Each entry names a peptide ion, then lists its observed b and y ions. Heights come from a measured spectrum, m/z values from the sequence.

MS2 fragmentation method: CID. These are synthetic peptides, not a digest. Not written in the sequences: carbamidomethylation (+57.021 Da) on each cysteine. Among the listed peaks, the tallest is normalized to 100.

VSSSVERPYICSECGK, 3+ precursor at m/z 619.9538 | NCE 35
[204.134,2] (y2) | [361.172,2] (b4) | [364.165,6] (y3) | [370.639,5] (y6++) | [373.196,8] (b7++)
[421.722,8] (b8++) | [427.181,12] (y7++) | [460.240,1] (b5) | [493.208,5] (y4) | [503.254,14] (b9++)
[508.712,2] (y8++) | [557.239,100] (y9++) | [559.796,41] (b10++) | [580.240,16] (y5) | [589.283,8] (b6)
[639.811,13] (b11++) | [683.327,7] (b12++) | [699.811,1] (y11++) | [740.270,35] (y6) | [745.384,57] (b7)
[747.848,9] (b13++) | [749.345,2] (y12++) | [792.861,2] (y13++) | [827.864,12] (b14++) | [836.377,1] (y14++)
[842.437,1] (b8) | [853.354,15] (y7) | [856.374,4] (b15++) | [1005.500,9] (b9) | [1016.418,2] (y8)
[1113.470,13] (y9) | [1118.584,2] (b10)

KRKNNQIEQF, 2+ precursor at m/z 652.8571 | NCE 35
[285.203,3] (b2) | [294.145,5] (y2) | [413.298,3] (b3) | [423.187,3] (y3) | [441.767,7] (b7++)
[506.288,23] (b8++) | [527.341,3] (b4) | [536.271,3] (y4) | [570.318,100] (b9++) | [588.810,9] (y9++)
[641.384,5] (b5) | [769.443,8] (b6) | [882.527,25] (b7) | [1011.569,28] (b8) | [1020.511,5] (y8)

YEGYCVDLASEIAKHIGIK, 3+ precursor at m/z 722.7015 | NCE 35
[293.113,9] (b2) | [350.135,2] (b3) | [513.198,1] (b4) | [567.361,1] (y5) | [640.390,1] (y12++)
[697.904,5] (y13++) | [747.438,6] (y14++) | [827.453,21] (y15++) | [908.985,7] (y16++) | [937.496,100] (y17++)
[1002.017,6] (y18++)

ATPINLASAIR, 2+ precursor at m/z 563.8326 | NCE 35
[288.203,1] (y2) | [359.240,2] (y3) | [446.272,5] (y4) | [477.790,100] (y9++) | [517.309,5] (y5)
[610.356,2] (b6) | [630.393,2] (y6) | [681.393,3] (b7) | [744.436,5] (y7) | [952.546,2] (b10)
[954.573,8] (y9)

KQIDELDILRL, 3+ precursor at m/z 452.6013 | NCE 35
[132.102,2] (y1) | [185.626,16] (b3++) | [201.147,9] (y3++) | [257.689,25] (y4++) | [288.203,25] (y2)
[315.203,28] (y5++) | [364.203,21] (b6++) | [370.245,7] (b3) | [371.745,7] (y6++) | [401.287,100] (y3)
[421.716,46] (b7++) | [436.266,4] (y7++) | [478.258,86] (b8++) | [485.272,4] (b4) | [493.779,4] (y8++)
[514.371,39] (y4) | [534.800,23] (b9++) | [612.851,70] (b10++) | [614.314,49] (b5) | [629.398,65] (y5)
[727.398,21] (b6) | [742.482,2] (y6) | [842.425,32] (b7) | [955.509,2] (b8)

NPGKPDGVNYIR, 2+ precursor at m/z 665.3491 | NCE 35
[212.103,3] (b2) | [269.124,3] (b3) | [397.219,8] (b4) | [418.717,2] (y7++) | [451.266,1] (y3)
[467.243,4] (y8++) | [531.291,14] (y9++) | [559.801,24] (y10++) | [565.309,3] (y4) | [608.328,31] (y11++)
[609.299,6] (b6) | [721.399,12] (y6) | [836.426,2] (y7) | [933.479,100] (y8) | [1061.574,4] (y9)
[1118.595,3] (y10) | [1155.579,2] (b11)

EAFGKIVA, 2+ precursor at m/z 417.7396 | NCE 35
[189.123,33] (y2) | [201.087,18] (b2) | [302.207,31] (y3) | [317.700,100] (y6++) | [348.155,4] (b3)
[353.218,7] (y7++) | [373.216,29] (b7++) | [405.177,11] (b4) | [430.302,20] (y4) | [487.324,64] (y5)
[533.272,7] (b5) | [634.392,40] (y6) | [646.356,7] (b6) | [745.424,22] (b7)

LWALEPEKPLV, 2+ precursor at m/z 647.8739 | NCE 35
[231.170,1] (y2) | [300.171,17] (b2) | [328.223,11] (y3) | [341.710,3] (y6++) | [371.208,24] (b3)
[456.318,14] (y4) | [462.774,2] (y8++) | [484.292,14] (b4) | [498.292,2] (y9++) | [532.792,5] (b9++)
[585.361,18] (y5) | [589.334,36] (b10++) | [591.332,10] (y10++) | [613.334,65] (b5) | [682.413,100] (y6)
[710.387,1] (b6) | [811.456,28] (y7) | [839.430,5] (b7) | [924.540,17] (y8) | [967.525,17] (b8)
[995.577,24] (y9) | [1177.662,4] (b10)

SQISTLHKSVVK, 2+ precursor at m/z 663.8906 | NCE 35
[216.098,42] (b2) | [246.181,13] (y2) | [329.182,18] (b3) | [345.250,5] (y3) | [416.214,5] (b4)
[432.282,39] (y4) | [456.287,5] (y8++) | [499.803,26] (y9++) | [517.262,5] (b5) | [541.304,21] (b10++)
[556.345,92] (y10++) | [560.377,32] (y5) | [590.838,58] (b11++) | [620.375,13] (y11++) | [630.346,16] (b6)
[697.436,66] (y6) | [767.405,24] (b7) | [810.520,29] (y7) | [895.500,39] (b8) | [911.567,42] (y8)
[982.532,11] (b9) | [998.599,100] (y9) | [1081.600,39] (b10) | [1111.683,50] (y10) | [1180.668,63] (b11)

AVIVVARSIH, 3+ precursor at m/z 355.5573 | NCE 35
[171.113,9] (b2) | [284.197,2] (b3) | [341.703,2] (y6++) | [391.238,6] (y7++) | [447.780,100] (y8++)
[455.298,2] (b9++) | [497.314,1] (y9++)

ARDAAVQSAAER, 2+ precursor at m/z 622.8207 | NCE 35
[175.119,4] (y1) | [228.146,18] (b2) | [304.162,3] (y2) | [331.167,1] (y6++) | [343.172,45] (b3)
[356.690,3] (b7++) | [375.199,8] (y3) | [400.206,3] (b8++) | [414.210,7] (b4) | [435.725,4] (b9++)
[446.236,12] (y4) | [451.738,1] (y9++) | [471.244,5] (b10++) | [485.247,19] (b5) | [509.252,4] (y10++)
[533.268,33] (y5) | [535.765,3] (b11++) | [584.315,36] (b6) | [587.302,9] (y11++) | [661.326,53] (y6)
[712.374,28] (b7) | [760.395,48] (y7) | [799.406,12] (b8) | [831.432,52] (y8) | [870.443,28] (b9)
[902.469,91] (y9) | [941.480,35] (b10) | [1017.496,99] (y10) | [1070.522,100] (b11)

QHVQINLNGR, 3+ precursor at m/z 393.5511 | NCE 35
[175.119,7] (y1) | [230.137,14] (y4++) | [232.140,36] (y2) | [247.130,25] (b4++) | [266.125,4] (b2)
[287.159,43] (y5++) | [303.672,29] (b5++) | [343.701,39] (y6++) | [346.183,100] (y3) | [360.693,82] (b6++)
[365.193,36] (b3) | [407.730,14] (y7++) | [417.235,64] (b7++) | [457.264,18] (y8++) | [459.267,96] (y4)
[474.257,21] (b8++) | [493.252,54] (b4) | [502.767,7] (b9++) | [525.794,18] (y9++) | [573.310,86] (y5)
[606.336,21] (b5) | [686.394,7] (y6) | [720.379,14] (b6)